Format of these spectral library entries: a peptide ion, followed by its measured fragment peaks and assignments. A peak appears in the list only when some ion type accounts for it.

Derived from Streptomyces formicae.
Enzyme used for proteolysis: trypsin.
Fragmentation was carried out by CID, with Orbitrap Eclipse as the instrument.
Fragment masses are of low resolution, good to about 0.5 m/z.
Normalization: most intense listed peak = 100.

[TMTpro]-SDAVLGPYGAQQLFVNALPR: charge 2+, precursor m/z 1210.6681
790.44 / 100 b5; 677.40 / 96 b4; 1630.86 / 89 y15; 507.28 / 65 b2; 1573.84 / 55 y14; 578.32 / 52 b3;
847.54 / 50 b6; 791.47 / 45 b5 M+1; 678.38 / 38 b4 M+1; 1743.93 / 35 y16; 848.51 / 27 b6 M+1; 1313.68 / 26 y12;
1107.59 / 21 b8; 816.51 / 20 y7; 649.37 / 19 a4; 579.33 / 16 b3 M+1; 508.23 / 15 b2 M+1; 1914.00 / 15 y18;
1185.67 / 15 y10; 1108.64 / 13 b8 M+1; 929.57 / 13 y8; 1164.59 / 12 b9; 1604.80 / 12 b13; 570.35 / 12 y5;
1057.55 / 12 y9; 1235.65 / 11 b10; 669.40 / 11 y6; 1491.78 / 11 b12; 1165.67 / 10 b9 M+1; 1363.68 / 10 b11;
1236.63 / 10 b10 M+1; 1256.69 / 8 y11; 762.47 / 7 a5; 1090.60 / 7 b8-NH3
ID confidence: 99%

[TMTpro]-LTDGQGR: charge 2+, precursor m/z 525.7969
417.18 / 100 y4; 634.41 / 98 b3; 516.93 / 38 precursor-H2O²⁺; 633.36 / 10 y6; 819.43 / 9 b5; 876.47 / 9 b6;
519.29 / 3 b2; 691.40 / 2 b4; 635.42 / 2 b3 M+1
ID confidence: 99%